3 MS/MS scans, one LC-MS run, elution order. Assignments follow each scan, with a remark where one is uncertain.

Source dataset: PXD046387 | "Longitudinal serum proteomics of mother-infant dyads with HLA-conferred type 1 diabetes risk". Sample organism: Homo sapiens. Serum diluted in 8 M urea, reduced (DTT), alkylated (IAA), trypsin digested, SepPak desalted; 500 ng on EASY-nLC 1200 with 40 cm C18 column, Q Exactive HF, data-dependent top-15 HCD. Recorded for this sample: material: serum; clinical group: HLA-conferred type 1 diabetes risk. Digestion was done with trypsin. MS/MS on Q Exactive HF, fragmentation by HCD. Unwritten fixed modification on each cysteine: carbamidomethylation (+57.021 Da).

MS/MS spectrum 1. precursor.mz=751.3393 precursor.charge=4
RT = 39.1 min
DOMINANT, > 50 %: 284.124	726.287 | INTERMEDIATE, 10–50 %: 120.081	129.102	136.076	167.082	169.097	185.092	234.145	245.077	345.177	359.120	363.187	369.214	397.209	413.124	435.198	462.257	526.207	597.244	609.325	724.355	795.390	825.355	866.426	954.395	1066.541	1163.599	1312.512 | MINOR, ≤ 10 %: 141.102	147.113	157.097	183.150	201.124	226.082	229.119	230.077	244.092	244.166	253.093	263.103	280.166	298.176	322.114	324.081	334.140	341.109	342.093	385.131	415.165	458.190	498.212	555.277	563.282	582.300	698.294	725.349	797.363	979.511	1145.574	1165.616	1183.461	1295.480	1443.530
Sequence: (fo)-SHCIAEVENDEMPADLPSLAADFVESK, probability 80% / S(fo)HCIAEVENDEMPADLPSLAADFVESK, probability 5%
The site of the modification is ambiguous.
Source protein: Albumin (ALB, P02768)
Organism: Homo sapiens
Neutral mass: 3001.328 Da
Ions assigned for the first candidate:
147.113 y1+
234.145 y2+
363.187 y3+
462.257 y4+
609.325 y5+
724.355 y6+
795.390 y7+
866.426 y8+
979.511 y9+
1066.541 y10+
1163.599 y11+
582.300 y11++
253.093 b2+
413.124 b3+
526.207 b4+
597.244 b5+
726.287 b6+
825.355 b7+
954.395 b8+
1183.461 b10+
1312.512 b11+
129.102 y1-H2O+
345.177 y3-H2O+
1145.574 y11-H2O+
1295.480 b11-NH3+
385.131 a3+
498.212 a4+
698.294 a6+
797.363 a7+
141.102 int(PA-CO)
157.097 int(PS-CO)
167.082 int(PS-H2O)
169.097 int(PA)
185.092 int(PS)
201.124 int(SL)
226.082 int(EN-H2O)
229.119 int(EV)
230.077 int(ND)
244.092 int(EN)
245.077 int(DE)
263.103 int(DF)
280.166 int(LPS-H2O)
284.124 int(PAD)
298.176 int(LPS)
334.140 int(ADF)
341.109 int(END-H2O)
359.120 int(END)
369.214 int(PSLA)
397.209 int(PADL)
415.165 int(MPAD)
458.190 int(VEND)
555.277 int(PSLAAD)
120.081 imm F

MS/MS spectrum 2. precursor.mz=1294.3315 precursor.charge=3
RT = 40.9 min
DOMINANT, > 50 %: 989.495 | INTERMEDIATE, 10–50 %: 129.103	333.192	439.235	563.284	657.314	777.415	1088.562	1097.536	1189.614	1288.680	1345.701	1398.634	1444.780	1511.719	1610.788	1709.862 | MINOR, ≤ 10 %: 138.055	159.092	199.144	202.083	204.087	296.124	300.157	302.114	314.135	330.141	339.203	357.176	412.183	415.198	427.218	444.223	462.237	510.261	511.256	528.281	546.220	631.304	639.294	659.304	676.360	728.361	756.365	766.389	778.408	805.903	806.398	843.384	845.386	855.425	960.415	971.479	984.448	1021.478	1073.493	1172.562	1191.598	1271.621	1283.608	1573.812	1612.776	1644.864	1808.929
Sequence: KYFPETW(diox)IWDLVVVNSAGVAEVGVTVPDTITEWK, probability 90%
Explained intensity: 84%
Cleavages seen: 21 of 33
Source protein: Alpha-2-macroglobulin (A2M, P01023)
Organism: Homo sapiens
Neutral mass: 3879.973 Da
Ions assigned:
333.192 y2+
462.237 y3+
563.284 y4+
777.415 y6+
989.495 y8+
1088.562 y9+
1189.614 y10+
1288.680 y11+
1345.701 y12+
1444.780 y13+
1573.812 y14+
1644.864 y15+
439.235 b3+
984.448 b7+
1097.536 b8+
1283.608 b9+
1398.634 b10+
1511.719 b11+
756.365 b11++
1610.788 b12+
805.903 b12++
1709.862 b13+
855.425 b13++
1808.929 b14+
129.103 y1-H2O+
444.223 y3-H2O+
971.479 y8-H2O+
778.408 y14-H2O++
199.144 int(VV)
202.083 int(NS)
296.124 int(PDT-H2O)
300.157 int(VAE)
302.114 int(WD)
314.135 int(PDT)
330.141 int(NSAG)
357.176 int(GVAE)
415.198 int(IWD)
427.218 int(PDTI)
528.281 int(IWDL)
546.220 int(PETW(diox))
657.314 int(PDTITE)
659.304 int(PETW(diox)I)
845.386 int(PETW(diox)IW)
159.092 imm W
806.398 b12++ isotope

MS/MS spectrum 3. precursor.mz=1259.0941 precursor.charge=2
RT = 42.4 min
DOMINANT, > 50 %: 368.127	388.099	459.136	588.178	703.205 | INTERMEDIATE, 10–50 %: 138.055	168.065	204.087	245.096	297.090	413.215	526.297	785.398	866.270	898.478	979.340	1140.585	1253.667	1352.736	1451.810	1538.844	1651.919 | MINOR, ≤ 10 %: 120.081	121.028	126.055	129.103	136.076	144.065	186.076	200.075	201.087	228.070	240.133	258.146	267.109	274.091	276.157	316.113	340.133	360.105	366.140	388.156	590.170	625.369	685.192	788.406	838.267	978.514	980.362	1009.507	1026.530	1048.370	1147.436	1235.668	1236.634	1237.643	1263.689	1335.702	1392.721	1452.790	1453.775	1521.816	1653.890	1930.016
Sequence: no confident match
Neutral mass: 2516.174 Da